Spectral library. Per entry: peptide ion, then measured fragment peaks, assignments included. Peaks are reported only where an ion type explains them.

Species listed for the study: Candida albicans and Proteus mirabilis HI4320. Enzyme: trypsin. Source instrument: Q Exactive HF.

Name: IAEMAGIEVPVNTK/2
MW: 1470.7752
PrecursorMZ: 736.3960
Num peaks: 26
129.10 26 y1-H2O
130.09 13 y1-NH3
143.12 8 int GI-CO
147.11 19 y1
157.13 35 a2
169.13 12 int VP-CO
171.11 8 int GI
173.09 8 int AE-CO
185.13 66 b2
197.13 21 int VP
201.09 21 int AE
216.10 11 int NT
243.13 9 int IE
300.15 13 int GIE
311.17 27 int PVN
314.17 37 b3
332.13 13 int AEM
345.18 8 y3-NH3
362.20 21 y3
403.16 11 int AEMA
412.22 13 int PVNT
541.30 11 y5-NH3
558.32 100 y5
657.40 17 y6
956.54 11 y9
1027.58 9 y10
How sure: 0.99